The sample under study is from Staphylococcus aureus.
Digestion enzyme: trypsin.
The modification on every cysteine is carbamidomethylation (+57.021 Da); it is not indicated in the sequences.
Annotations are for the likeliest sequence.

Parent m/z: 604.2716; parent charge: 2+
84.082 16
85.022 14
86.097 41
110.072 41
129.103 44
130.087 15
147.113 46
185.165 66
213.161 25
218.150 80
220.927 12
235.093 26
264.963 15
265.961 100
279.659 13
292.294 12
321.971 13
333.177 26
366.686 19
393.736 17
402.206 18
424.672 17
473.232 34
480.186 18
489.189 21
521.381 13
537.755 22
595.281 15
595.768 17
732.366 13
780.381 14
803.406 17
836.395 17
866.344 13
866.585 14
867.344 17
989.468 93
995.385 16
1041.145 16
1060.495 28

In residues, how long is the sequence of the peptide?
The peptide has 10 residues.

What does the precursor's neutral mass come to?
Neutral mass: 1206.529 Da; formula: (m/z − 1.00728) × 2.

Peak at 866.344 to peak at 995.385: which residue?
That is a gap of 129.041, so it matches glutamate (E) (residue mass 129.043).

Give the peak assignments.
mz,ion
235.093,y2 +TD
866.344,y7
995.385,y8 +E
213.161,b2 +VI
836.395,b7
537.755,b9 2+ +HT
424.672,y7-H2O 2+
489.189,y8-H2O 2+
185.165,a2
86.097,immonium L/I
110.072,immonium H

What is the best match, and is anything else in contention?
VIEHDQNHTD
P(correct): 98%
Probably mixed in: TRSTTNAAADAK [z=2] - y1 147.113, y2 218.150, y3 333.177, b7 732.366, b8 803.406, b10 989.468